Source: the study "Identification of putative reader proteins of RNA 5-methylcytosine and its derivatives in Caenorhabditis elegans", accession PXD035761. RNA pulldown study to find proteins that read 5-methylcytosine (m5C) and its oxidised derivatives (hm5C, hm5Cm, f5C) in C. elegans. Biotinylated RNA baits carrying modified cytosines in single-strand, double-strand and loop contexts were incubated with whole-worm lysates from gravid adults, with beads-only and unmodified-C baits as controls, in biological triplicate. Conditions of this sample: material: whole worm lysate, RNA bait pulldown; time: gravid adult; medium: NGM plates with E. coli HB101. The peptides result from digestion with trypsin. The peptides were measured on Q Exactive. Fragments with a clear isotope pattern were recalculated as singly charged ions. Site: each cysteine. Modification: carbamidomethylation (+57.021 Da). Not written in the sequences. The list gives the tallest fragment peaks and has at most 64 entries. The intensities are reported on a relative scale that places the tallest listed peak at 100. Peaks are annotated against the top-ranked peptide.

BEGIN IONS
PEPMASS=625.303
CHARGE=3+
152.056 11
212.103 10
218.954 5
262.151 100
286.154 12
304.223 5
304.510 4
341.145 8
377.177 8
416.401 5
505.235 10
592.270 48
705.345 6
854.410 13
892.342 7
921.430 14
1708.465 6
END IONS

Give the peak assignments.
262.151	y2+
592.270	y6+
921.430	y9+
854.410	b7+
286.154	b2+
212.103	int(PN)
505.235	y5+
341.145	int(PNE)
377.177	y3+
705.345	y7+

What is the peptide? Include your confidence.
VWLDPNEVSEISGAN(deam)SR - 99%

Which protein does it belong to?
Large ribosomal subunit protein eL19 (rpl-19, O02639), residues 22 to 38.

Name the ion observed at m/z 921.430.
At m/z 921.430: y9+, corresponding to the last 9 residues (SEISGANSR), charge 1+.